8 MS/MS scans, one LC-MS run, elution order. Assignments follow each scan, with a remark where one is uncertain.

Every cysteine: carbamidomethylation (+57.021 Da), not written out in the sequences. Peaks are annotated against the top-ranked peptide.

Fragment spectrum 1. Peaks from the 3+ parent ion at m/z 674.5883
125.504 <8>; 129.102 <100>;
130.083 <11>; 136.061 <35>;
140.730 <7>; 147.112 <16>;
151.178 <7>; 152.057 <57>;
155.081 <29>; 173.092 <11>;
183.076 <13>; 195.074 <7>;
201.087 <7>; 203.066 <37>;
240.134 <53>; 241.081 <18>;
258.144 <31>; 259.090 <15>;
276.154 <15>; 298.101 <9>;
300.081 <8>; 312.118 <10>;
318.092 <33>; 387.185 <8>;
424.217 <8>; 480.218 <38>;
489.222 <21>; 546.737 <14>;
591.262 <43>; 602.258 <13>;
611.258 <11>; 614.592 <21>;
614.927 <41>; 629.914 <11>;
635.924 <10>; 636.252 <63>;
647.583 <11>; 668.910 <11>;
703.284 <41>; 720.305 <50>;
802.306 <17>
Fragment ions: [(129.102, "y1-H2O"), (240.134, "b2-NH3"), (720.305, "y6"), (591.262, "y5"), (480.218, "y8-H2O++"), (258.144, "y2-H2O"), (489.222, "y8++"), (147.112, "y1"), (276.154, "y2"), (546.737, "y9++"), (602.258, "y10-H2O++"), (668.910, "precursor-NH3+++"), (611.258, "y10++"), (387.185, "y3-H2O")]
Interpretation: QKM(+15.99)DS(+79.97)DEDEKEGEEEK
ID confidence: fairly high
Theoretical neutral mass: 2020.7456 Da
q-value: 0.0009
Precursor neutral mass: 2020.743 Da
Order taken from the database: Q1-D6, E9-K10, G12-E14

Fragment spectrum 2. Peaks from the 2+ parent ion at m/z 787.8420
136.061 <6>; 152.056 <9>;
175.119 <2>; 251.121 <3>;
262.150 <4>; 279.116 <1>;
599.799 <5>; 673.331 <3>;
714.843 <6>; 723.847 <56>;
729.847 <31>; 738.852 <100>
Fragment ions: [(738.852, "precursor-H3PO4++"), (599.799, "y13-H3PO4++"), (262.150, "y2"), (251.121, "a2"), (673.331, "y14-H3PO4++"), (175.119, "y1"), (279.116, "b2")]
Interpretation: MFGGPGTASRPSS(+79.97)SR
ID confidence: very low
Also possible: MFGGPGTAS(+79.97)RPSSSR, very low; MFGGPGTASRPS(+79.97)SSR, very low; MFGGPGT(+79.97)ASRPSSSR, very low
Positional isomers that this scan does not fully resolve.
Precursor neutral mass: 1573.669 Da

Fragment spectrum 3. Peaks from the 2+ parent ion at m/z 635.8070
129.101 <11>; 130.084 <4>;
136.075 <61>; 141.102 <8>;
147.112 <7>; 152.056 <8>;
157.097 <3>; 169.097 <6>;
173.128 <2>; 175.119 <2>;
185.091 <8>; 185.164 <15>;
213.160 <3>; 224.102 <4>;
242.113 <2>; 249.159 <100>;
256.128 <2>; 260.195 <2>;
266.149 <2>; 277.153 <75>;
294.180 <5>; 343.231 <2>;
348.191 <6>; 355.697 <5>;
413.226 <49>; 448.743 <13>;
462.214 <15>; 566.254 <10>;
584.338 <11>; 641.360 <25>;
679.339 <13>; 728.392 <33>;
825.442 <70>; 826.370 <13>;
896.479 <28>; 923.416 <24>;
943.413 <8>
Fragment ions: [(249.159, "a2"), (277.153, "b2"), (825.442, "y9-H3PO4"), (136.075, "immonium Y"), (413.226, "y9-H3PO4++"), (728.392, "y8-H3PO4"), (896.479, "y10-H3PO4"), (641.360, "y7-H3PO4"), (923.416, "y9"), (462.214, "y9++"), (448.743, "y10-H3PO4++"), (826.370, "y8"), (584.338, "y6-H3PO4"), (129.101, "y1-H2O"), (185.091, "internal PS"), (141.102, "internal AP-CO"), (147.112, "y1"), (348.191, "b3"), (169.097, "internal AP"), (130.084, "y1-NH3"), (224.102, "internal PSG-H2O"), (157.097, "internal PS-CO"), (343.231, "y3-H2O"), (242.113, "internal PSG"), (260.195, "y2"), (256.128, "internal APS")]
Interpretation: YLAPSGPS(+79.97)GTLK
ID confidence: low
Also possible: YLAPSGPSGT(+79.97)LK, low
Positional isomers that this scan does not fully resolve.
Precursor neutral mass: 1269.599 Da

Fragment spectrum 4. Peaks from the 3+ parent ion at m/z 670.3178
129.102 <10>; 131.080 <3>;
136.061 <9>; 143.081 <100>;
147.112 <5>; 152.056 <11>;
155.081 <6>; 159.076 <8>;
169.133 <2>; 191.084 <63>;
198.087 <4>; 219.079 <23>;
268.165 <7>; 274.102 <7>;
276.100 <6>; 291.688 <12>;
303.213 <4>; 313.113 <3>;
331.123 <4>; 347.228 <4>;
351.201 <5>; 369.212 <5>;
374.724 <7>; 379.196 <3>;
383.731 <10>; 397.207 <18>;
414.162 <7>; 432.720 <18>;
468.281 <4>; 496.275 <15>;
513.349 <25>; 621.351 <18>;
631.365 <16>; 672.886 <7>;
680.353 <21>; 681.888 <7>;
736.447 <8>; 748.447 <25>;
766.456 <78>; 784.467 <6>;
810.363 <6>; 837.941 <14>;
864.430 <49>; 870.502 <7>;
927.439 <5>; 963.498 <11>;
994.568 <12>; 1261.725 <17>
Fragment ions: [(766.456, "y7-H3PO4"), (191.084, "a2"), (864.430, "y7"), (513.349, "y4"), (219.079, "b2"), (680.353, "y5"), (397.207, "internal PGLE"), (432.720, "y7++"), (1261.725, "y12-H3PO4"), (631.365, "y12-H3PO4++"), (496.275, "internal PGLEV"), (994.568, "y9-H3PO4"), (291.688, "y5-H3PO4++"), (963.498, "y8"), (383.731, "y7-H3PO4++"), (129.102, "y1-H2O"), (159.076, "internal GT"), (681.888, "y13-H3PO4++"), (274.102, "internal TGD"), (268.165, "internal PGL"), (276.100, "b3"), (155.081, "internal PG"), (369.212, "internal TPGL"), (147.112, "y1"), (303.213, "y2"), (331.123, "internal GTGD"), (131.080, "internal GT-CO")]
Interpretation: SMGTGDTPGLEVPSS(+79.97)PLRK
ID confidence: low
Also possible: SMGTGDTPGLEVPS(+79.97)SPLRK, low
Positional isomers that this scan does not fully resolve.
Precursor neutral mass: 2007.932 Da

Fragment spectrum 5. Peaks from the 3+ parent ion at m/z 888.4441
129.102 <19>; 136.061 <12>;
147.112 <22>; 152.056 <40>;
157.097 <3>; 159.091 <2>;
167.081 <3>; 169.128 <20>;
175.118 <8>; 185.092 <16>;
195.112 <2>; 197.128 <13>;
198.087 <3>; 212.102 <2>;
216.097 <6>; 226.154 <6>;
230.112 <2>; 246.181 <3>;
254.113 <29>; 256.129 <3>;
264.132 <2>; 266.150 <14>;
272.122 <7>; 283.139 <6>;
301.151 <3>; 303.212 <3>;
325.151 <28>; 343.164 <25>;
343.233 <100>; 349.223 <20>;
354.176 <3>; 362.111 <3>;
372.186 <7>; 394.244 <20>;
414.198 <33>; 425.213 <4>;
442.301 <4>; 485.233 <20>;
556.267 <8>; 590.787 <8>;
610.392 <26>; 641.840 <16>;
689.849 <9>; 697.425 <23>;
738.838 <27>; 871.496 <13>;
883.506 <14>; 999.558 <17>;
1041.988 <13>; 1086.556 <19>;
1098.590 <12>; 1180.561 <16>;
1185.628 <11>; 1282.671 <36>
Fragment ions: [(343.233, "y3"), (1282.671, "y12"), (610.392, "y6"), (697.425, "y7"), (147.112, "y1"), (394.244, "b4"), (129.102, "y1-H2O"), (1086.556, "y21-H3PO4++"), (999.558, "b10"), (641.840, "y12++"), (185.092, "internal PS"), (266.150, "internal PPA"), (883.506, "y8"), (871.496, "b9"), (197.128, "internal PV"), (1098.590, "y10"), (1185.628, "y11"), (226.154, "b2"), (216.097, "internal QS"), (442.301, "y4"), (256.129, "internal SPA"), (157.097, "internal PS-CO"), (167.081, "internal PS-H2O"), (246.181, "y2"), (198.087, "internal QS-H2O"), (195.112, "internal PP"), (159.091, "immonium W")]
Interpretation: KPPAPPSPVQSQS(+79.97)PSTNWSPAVPVK
ID confidence: medium
Also possible: KPPAPPSPVQS(+79.97)QSPSTNWSPAVPVK, very low
Positional isomers that this scan does not fully resolve.
Precursor neutral mass: 2662.310 Da

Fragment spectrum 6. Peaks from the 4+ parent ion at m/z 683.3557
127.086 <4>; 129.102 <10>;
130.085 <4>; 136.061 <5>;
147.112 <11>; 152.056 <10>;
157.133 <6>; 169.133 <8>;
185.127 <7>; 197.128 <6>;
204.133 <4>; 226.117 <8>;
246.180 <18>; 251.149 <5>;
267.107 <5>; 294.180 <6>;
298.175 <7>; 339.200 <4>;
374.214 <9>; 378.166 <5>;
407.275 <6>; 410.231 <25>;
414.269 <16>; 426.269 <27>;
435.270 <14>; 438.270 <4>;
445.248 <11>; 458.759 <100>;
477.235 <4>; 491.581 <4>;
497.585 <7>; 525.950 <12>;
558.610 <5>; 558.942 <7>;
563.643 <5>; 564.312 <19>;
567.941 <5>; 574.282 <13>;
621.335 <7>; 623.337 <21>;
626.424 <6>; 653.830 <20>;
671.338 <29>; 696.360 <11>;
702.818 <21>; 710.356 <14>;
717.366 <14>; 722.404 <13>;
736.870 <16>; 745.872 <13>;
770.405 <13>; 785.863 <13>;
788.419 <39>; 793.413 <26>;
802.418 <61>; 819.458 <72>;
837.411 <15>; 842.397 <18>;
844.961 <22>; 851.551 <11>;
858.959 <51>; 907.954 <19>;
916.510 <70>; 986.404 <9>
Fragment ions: [(458.759, "y8++"), (819.458, "y7"), (916.510, "y8"), (802.418, "b15-H3PO4++"), (858.959, "b16-H3PO4++"), (671.338, "internal PPVTFE"), (410.231, "y7++"), (702.818, "b12++"), (623.337, "y5"), (653.830, "b12-H3PO4++"), (907.954, "b16++"), (564.312, "b5"), (842.397, "b15-H2O++"), (246.180, "y2"), (435.270, "b4"), (722.404, "y6"), (785.863, "b14-H2O++"), (574.282, "internal PVTFE"), (745.872, "b14-H3PO4++"), (147.112, "y1"), (129.102, "y1-H2O"), (169.133, "internal PV-CO"), (621.335, "b6"), (298.175, "internal PSL"), (185.127, "b2"), (157.133, "a2"), (407.275, "a4"), (294.180, "internal PPV"), (197.128, "internal PV"), (267.107, "internal HE"), (567.941, "b15+++"), (378.166, "internal TFE"), (251.149, "internal LH"), (130.085, "y1-NH3"), (477.235, "internal VTFE")]
Interpretation: ALLHEGPES(+79.97)PHRPSLIPPVTFEVK
ID confidence: fairly high
Theoretical neutral mass: 2729.3942 Da
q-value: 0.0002
Precursor neutral mass: 2729.394 Da
Order taken from the database: A1-L2, L3-H4, P7-R12, P13-L15, T20-E22

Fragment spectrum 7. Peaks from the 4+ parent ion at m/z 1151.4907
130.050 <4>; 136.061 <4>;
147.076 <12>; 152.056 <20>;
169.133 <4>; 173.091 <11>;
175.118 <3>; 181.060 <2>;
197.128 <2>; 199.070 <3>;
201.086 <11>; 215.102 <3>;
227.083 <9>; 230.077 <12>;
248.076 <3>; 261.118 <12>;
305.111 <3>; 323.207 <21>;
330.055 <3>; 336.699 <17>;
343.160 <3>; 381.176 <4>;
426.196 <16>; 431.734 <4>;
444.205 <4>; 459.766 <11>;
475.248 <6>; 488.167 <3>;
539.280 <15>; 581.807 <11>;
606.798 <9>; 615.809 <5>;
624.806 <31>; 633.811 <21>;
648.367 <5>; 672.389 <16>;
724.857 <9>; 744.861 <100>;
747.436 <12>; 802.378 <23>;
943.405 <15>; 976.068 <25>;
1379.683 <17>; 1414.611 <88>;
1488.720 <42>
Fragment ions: [(744.861, "y12++"), (1488.720, "y12"), (802.378, "y13++"), (323.207, "internal PPK"), (336.699, "y5++"), (672.389, "y5"), (459.766, "y7++"), (173.091, "a2"), (581.807, "y9++"), (201.086, "b2"), (648.367, "internal PPKPEV"), (175.118, "y1")]
Interpretation: AEPPKPEVVDS(+79.97)TESIPVSDEDS(+79.97)DAMVDDPNDEDFVPFRPR
ID confidence: very low
Also possible: AEPPKPEVVDSTES(+79.97)IPVSDEDS(+79.97)DAMVDDPNDEDFVPFRPR, very low; AEPPKPEVVDS(+79.97)TESIPVS(+79.97)DEDSDAMVDDPNDEDFVPFRPR, very low; AEPPKPEVVDSTES(+79.97)IPVS(+79.97)DEDSDAMVDDPNDEDFVPFRPR, very low
Positional isomers that this scan does not fully resolve.
Precursor neutral mass: 4601.934 Da

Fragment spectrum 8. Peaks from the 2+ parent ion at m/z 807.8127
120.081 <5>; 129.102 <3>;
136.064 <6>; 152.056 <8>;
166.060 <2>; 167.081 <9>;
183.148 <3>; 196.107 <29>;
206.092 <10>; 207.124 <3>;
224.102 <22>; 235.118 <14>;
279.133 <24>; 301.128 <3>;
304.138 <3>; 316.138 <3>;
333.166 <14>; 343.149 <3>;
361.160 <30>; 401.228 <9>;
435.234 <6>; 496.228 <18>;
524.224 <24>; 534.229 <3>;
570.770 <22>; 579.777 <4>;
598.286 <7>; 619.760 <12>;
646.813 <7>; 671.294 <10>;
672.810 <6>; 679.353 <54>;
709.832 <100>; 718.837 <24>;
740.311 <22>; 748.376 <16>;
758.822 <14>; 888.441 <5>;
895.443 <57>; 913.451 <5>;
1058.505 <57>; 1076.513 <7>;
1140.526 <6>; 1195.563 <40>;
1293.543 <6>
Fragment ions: [(895.443, "y7-H3PO4"), (1058.505, "y8-H3PO4"), (679.353, "y5"), (1195.563, "y9-H3PO4"), (361.160, "b4-H3PO4"), (524.224, "b5-H3PO4"), (279.133, "y2"), (224.102, "b3-H3PO4"), (748.376, "y6-H3PO4"), (235.118, "internal PH"), (758.822, "precursor-H3PO4++"), (619.760, "b10-H3PO4++"), (671.294, "b6-H3PO4"), (401.228, "internal PFR"), (598.286, "y9-H3PO4++"), (646.813, "y10-H3PO4++"), (1293.543, "y9"), (435.234, "y3"), (120.081, "immonium F"), (301.128, "internal HY"), (207.124, "internal PH-CO")]
Interpretation: GS(+79.97)PHYFS(+79.97)PFRPY
ID confidence: high
Theoretical neutral mass: 1613.6105 Da
Precursor neutral mass: 1613.611 Da
Order taken from the database: G1-P3, H4-S7, P8-F9, P11-Y12

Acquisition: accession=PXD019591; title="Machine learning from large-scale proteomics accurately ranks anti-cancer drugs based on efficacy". The sample derives from Homo sapiens. Peptides were produced with trypsin as the protease. Spectrometer: Q Exactive Plus.